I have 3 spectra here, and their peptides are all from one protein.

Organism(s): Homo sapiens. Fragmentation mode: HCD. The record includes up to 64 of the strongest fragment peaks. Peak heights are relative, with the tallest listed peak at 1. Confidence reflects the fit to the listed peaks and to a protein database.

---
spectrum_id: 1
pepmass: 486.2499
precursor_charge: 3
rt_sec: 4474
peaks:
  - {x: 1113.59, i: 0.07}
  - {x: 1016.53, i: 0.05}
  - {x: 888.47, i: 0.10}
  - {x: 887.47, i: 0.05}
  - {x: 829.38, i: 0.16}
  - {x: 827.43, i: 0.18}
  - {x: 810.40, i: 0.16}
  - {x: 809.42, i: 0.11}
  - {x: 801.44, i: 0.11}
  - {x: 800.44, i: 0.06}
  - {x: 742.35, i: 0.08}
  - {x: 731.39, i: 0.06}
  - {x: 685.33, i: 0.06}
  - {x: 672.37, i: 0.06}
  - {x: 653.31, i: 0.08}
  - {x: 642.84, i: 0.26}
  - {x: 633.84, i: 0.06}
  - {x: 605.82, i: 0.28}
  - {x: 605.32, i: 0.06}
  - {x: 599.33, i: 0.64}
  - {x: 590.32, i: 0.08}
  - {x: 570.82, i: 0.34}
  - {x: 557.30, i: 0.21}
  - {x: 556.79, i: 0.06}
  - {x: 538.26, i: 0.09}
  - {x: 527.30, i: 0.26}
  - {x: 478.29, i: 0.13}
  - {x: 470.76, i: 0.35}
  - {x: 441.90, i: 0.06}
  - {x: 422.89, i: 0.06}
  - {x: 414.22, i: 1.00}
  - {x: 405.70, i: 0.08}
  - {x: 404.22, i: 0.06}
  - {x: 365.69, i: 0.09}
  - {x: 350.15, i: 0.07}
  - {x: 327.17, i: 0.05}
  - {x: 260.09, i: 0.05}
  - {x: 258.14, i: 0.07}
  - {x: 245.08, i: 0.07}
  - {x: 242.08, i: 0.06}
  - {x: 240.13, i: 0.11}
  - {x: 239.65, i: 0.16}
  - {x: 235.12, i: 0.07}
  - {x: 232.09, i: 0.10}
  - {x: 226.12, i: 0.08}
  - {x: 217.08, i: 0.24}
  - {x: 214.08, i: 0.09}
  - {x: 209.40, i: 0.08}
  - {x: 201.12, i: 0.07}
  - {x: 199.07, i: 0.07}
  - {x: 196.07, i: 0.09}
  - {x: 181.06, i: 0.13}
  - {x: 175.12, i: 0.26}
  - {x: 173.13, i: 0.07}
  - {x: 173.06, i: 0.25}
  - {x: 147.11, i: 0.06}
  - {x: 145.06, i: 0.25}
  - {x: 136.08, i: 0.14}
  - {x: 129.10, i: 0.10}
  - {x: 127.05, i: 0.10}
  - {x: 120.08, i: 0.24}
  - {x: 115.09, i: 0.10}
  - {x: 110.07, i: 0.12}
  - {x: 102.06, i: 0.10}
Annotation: 175.12 = y1, 478.29 = y3, 239.65 = y3²⁺, 365.69 = y5²⁺, 827.43 = y6, 414.22 = y6²⁺, 470.76 = y7²⁺, 527.30 = y8²⁺, 570.82 = y9²⁺, 599.33 = y10²⁺, 642.84 = y11²⁺, 173.06 = b2, 260.09 = b3, 809.42 = y6-H2O, 810.40 = y6-NH3, 405.70 = y6-NH3²⁺, 590.32 = y10-H2O²⁺, 633.84 = y11-H2O²⁺, 242.08 = b3-H2O, 145.06 = a2, 232.09 = a3, 173.13 = internal-SI-CO, 201.12 = internal-SI, 235.12 = internal-PH, 240.13 = internal-GSI-H2O, 258.14 = internal-GSI, 350.15 = internal-PHD, 653.31 = internal-PHDFR, 110.07 = H immonium, 120.08 = F immonium
Proposed sequence: DGSGSIIPHDFRR, confident

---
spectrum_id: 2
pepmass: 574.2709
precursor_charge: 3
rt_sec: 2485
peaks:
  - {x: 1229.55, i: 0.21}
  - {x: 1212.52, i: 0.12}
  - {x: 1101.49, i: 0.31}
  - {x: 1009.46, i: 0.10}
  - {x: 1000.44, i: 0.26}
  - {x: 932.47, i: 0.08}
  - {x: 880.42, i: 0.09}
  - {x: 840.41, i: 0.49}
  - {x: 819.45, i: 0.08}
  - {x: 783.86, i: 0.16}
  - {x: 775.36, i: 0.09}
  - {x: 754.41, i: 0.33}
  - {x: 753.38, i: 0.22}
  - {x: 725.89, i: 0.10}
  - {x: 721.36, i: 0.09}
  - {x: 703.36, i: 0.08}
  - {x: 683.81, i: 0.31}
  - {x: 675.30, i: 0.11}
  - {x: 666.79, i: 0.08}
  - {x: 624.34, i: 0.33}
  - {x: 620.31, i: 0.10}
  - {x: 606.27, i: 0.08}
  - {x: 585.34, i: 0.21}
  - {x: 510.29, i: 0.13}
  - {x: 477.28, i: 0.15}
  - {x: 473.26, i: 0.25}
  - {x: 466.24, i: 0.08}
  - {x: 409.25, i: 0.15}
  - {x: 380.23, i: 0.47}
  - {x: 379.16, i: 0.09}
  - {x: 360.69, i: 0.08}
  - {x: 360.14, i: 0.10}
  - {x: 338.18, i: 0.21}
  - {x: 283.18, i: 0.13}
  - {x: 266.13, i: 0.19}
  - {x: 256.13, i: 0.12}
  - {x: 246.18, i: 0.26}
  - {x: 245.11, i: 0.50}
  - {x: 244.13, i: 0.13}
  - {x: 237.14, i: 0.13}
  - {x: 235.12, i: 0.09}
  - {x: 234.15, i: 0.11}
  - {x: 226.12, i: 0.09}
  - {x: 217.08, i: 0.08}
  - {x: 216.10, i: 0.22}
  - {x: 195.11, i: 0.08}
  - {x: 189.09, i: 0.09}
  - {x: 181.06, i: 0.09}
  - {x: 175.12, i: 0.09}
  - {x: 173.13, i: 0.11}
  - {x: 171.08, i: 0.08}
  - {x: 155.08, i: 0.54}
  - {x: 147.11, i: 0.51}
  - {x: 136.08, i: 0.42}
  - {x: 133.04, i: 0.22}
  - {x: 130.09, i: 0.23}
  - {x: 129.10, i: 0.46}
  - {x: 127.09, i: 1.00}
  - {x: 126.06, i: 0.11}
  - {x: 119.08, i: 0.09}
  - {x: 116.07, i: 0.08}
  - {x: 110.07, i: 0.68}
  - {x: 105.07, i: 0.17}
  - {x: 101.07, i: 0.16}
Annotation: 147.11 = y1, 246.18 = y2, 409.25 = y3, 510.29 = y4, 624.34 = y5, 753.38 = y6, 840.41 = y7, 1000.44 = y8, 1101.49 = y9, 1229.55 = y10, 683.81 = y11²⁺, 783.86 = y13²⁺, 155.08 = b2, 256.13 = b3, 620.31 = b6, 721.36 = b7, 129.10 = y1-H2O, 130.09 = y1-NH3, 1212.52 = y10-NH3, 606.27 = y10-H2O²⁺, 675.30 = y11-NH3²⁺, 775.36 = y13-NH3²⁺, 703.36 = b7-H2O, 127.09 = a2, 189.09 = internal-SE-CO, 216.10 = internal-NT, 217.08 = internal-SE, 237.14 = internal-VH, 266.13 = internal-HQ, 338.18 = internal-TVH, 379.16 = internal-NTY, 466.24 = internal-TVHQ, 101.07 = Q immonium, 110.07 = H immonium, 133.04 = C(cam) immonium, 136.08 = Y immonium
Proposed sequence: GPTVHQTC[+57.0215]SENTYVK, confident

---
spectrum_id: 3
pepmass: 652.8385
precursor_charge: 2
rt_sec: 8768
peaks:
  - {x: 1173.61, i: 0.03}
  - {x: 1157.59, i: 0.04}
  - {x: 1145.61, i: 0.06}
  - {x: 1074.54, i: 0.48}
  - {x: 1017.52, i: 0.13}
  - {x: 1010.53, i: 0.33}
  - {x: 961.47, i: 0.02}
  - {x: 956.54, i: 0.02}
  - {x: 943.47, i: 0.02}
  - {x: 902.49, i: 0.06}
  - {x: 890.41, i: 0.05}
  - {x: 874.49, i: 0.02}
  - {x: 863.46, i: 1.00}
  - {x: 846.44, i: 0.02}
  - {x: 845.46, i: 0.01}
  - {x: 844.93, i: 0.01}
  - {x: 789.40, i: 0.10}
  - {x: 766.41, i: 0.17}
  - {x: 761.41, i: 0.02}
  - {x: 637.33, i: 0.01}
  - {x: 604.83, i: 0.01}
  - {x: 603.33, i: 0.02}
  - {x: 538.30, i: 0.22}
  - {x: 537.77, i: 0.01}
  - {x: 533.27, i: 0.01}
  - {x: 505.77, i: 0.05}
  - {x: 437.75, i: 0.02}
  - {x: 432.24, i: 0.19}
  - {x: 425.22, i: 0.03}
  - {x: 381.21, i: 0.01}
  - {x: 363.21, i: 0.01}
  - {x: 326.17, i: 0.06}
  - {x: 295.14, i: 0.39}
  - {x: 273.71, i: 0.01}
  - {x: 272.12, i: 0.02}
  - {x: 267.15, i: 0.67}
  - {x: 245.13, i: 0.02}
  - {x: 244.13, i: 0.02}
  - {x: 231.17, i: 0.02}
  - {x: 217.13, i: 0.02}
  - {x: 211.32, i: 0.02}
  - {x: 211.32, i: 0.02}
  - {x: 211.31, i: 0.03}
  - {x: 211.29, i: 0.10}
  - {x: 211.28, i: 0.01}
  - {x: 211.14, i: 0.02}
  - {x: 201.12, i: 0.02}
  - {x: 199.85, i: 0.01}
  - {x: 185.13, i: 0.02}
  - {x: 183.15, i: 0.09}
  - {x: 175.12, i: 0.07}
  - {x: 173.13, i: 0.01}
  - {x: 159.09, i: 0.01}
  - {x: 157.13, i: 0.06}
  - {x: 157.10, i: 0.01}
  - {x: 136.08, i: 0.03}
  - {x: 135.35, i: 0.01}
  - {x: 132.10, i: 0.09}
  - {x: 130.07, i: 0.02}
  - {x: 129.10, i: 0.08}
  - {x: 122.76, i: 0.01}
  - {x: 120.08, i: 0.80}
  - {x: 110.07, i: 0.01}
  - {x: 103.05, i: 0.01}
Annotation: 175.12 = y1, 425.22 = y3, 538.30 = y4, 766.41 = y6, 863.46 = y7, 432.24 = y7²⁺, 1010.53 = y8, 505.77 = y8²⁺, 1157.59 = y9, 295.14 = b2, 845.46 = y7-H2O, 846.44 = y7-NH3, 267.15 = a2, 173.13 = internal-LS-CO, 183.15 = internal-PL-CO, 201.12 = internal-LS, 211.14 = internal-PL, 217.13 = internal-FP-CO, 245.13 = internal-FP, 326.17 = internal-PLD, 120.08 = F immonium, 136.08 = Y immonium
Proposed sequence: FFFPLDLSYR, confident

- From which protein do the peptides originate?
  Integrin alpha-M (ITGAM, P11215).

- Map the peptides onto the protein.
  GPTVHQTCSENTYVK (106-120), DGSGSIIPHDFRR (156-168), FFFPLDLSYR (820-829).

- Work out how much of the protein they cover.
  They cover 3% of the protein, 38 of its 1152 residues.